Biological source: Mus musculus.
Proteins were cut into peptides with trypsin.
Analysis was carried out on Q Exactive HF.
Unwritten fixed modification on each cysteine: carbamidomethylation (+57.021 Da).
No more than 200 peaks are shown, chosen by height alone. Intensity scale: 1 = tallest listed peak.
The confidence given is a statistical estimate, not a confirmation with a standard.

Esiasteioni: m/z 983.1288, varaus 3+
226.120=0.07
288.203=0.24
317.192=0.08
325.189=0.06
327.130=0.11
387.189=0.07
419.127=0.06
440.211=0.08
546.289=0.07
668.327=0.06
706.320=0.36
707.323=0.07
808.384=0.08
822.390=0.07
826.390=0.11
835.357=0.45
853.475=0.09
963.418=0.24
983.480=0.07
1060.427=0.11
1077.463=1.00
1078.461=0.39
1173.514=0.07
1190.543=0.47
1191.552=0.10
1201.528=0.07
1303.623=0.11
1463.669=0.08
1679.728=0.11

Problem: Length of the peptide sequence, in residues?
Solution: Peptide length = 25 residues.

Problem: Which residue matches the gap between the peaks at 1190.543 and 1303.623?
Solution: Between the peaks lies a gap of 113.080, matching leucine or isoleucine (L/I), for which the residue mass is 113.084.

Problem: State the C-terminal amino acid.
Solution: The residue is arginine (R).

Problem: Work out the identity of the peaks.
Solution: y2+ +IR 288.203, y4+ +EE 546.289, y5+ +C 706.320, y6+ +E 835.357, y7+ +Q 963.418, y8+ +N 1077.463, y9+ +I 1190.543, y10+ +L 1303.623, y11+ +C 1463.669, y13+ +SE 1679.728, b4+ 387.189, b8+ 826.390, y8-NH3+ 1060.427, y9-NH3+ 1173.514, b8-H2O+ 808.384, internal DPN 327.130, internal PNDI 440.211, y5+ isotope 707.323, y8+ isotope 1078.461, y9+ isotope 1191.552

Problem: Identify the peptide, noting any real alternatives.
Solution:
* ATVDPNDILSELSECLINQECEEIR | 99%

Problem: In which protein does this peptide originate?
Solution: Antiviral innate immune response receptor RIG-I (Rigi, Q6Q899), residues 116 to 140.